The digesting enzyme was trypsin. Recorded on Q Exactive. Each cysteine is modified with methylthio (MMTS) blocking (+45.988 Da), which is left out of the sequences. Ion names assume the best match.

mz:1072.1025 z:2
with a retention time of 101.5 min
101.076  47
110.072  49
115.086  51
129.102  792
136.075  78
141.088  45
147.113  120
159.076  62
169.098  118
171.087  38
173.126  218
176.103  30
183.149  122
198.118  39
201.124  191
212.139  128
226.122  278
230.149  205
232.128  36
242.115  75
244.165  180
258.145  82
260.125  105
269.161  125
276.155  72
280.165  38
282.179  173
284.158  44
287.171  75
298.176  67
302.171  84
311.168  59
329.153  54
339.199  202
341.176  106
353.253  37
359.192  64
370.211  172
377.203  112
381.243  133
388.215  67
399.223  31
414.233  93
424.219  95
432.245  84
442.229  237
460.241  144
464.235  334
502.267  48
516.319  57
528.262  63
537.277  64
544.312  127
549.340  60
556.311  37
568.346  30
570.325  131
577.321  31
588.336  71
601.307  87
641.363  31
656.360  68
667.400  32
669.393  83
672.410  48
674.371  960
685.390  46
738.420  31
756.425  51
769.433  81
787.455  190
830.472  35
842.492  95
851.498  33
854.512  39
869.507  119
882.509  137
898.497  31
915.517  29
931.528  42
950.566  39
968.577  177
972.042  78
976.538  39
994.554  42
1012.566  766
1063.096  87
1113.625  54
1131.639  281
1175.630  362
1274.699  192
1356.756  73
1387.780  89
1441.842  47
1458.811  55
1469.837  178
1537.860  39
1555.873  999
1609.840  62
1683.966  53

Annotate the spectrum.
y1-H2O 129.102 | imm(Y) 136.075 | y1 147.113 | int. TG 159.076 | int. PA 169.098 | a2 173.126 | b2 201.124 | int. TK-H2O 212.139 | int. TK 230.149 | int. TGT-H2O 242.115 | y2-H2O 258.145 | int. TGT 260.125 | int. GTK-H2O 269.161 | y2 276.155 | int. PIS-H2O 280.165 | int. PAI 282.179 | b3-H2O 284.158 | int. GTK 287.171 | int. PIS 298.176 | b3 302.171 | b4 359.192 | y3 377.203 | int. PIST 399.223 | a5 432.245 | b5-H2O 442.229 | b5 460.241 | y4 464.235 | int. YPQL 502.267 | int. PISTE 528.262 | int. PAIVY 544.312 | int. PQLPI 549.340 | b6-H2O 570.325 | y5 577.321 | b6 588.336 | int. PAIVYP 641.363 | y6-H2O 656.360 | y6 674.371 | b7 685.390 | b8-H2O 738.420 | b8 756.425 | y7 787.455 | y15 2+ 842.492 | b9-H2O 851.498 | b9 869.507 | y8 915.517 | b10-H2O 950.566 | b10 968.577 | y18 2+ 972.042 | y9-H2O 994.554 | y9 1012.566 | prec-H2O 2+ 1063.096 | b11-H2O 1113.625 | b11 1131.639 | y10 1175.630 | y11 1274.699 | b13 1356.756 | y12 1387.780 | a14 1441.842 | y13 1458.811 | b14 1469.837 | y14-H2O 1537.860 | y14 1555.873 | y15 1683.966

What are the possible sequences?
* SLTGTKPAIVYPQLPISTEK: very strong

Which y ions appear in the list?
y1, y2, y3, y4, y5, y6, y7, y8, y9, y10, y11, y12, y13, y14, y15 and y18.

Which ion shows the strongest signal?
What appears at m/z 1555.873 is y14, namely the last 14 residues (PAIVYPQLPISTEK), charge 1+.